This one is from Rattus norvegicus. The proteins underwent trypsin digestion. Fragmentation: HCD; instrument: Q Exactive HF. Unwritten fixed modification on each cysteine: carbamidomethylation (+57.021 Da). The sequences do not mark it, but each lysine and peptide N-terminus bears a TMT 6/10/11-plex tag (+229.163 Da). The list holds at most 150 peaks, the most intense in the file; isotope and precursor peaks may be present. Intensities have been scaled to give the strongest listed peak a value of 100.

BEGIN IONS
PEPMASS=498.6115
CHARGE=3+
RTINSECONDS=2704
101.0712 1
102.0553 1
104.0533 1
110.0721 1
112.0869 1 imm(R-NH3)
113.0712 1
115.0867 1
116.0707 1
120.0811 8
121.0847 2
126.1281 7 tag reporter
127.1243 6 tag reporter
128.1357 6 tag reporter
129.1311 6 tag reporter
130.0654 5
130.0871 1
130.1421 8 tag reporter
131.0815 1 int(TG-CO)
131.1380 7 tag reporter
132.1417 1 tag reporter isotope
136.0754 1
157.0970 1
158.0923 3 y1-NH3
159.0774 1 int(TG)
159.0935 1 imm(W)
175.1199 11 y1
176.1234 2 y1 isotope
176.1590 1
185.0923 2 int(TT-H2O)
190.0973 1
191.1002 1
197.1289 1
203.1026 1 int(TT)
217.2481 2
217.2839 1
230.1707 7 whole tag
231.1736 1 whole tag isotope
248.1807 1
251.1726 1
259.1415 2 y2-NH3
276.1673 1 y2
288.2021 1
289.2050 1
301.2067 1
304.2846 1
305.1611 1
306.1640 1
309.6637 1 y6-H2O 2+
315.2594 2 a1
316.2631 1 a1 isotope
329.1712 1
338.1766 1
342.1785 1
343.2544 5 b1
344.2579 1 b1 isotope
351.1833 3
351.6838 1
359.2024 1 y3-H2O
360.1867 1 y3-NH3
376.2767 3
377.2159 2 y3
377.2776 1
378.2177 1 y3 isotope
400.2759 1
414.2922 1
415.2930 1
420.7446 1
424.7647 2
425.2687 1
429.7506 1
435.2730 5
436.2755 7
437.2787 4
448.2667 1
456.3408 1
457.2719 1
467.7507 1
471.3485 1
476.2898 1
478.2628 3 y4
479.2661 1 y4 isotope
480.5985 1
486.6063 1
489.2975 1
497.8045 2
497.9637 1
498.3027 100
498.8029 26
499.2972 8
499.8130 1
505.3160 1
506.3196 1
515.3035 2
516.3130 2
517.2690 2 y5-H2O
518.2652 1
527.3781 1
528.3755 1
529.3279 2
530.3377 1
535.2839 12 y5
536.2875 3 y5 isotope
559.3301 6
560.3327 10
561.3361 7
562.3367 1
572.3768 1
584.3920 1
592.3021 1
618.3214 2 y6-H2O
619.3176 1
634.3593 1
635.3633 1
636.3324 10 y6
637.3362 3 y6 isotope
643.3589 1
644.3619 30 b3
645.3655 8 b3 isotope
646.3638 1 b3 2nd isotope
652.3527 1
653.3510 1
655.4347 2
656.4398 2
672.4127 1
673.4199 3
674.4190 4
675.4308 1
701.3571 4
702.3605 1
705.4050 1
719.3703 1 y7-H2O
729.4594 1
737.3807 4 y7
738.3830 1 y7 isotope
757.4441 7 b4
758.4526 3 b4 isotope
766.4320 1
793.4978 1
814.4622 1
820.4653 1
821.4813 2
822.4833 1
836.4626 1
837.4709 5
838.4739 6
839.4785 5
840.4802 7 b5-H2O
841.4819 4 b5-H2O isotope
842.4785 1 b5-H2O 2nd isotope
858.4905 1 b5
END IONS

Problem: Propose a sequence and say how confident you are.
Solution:
* LWDLTTGTTTR: confident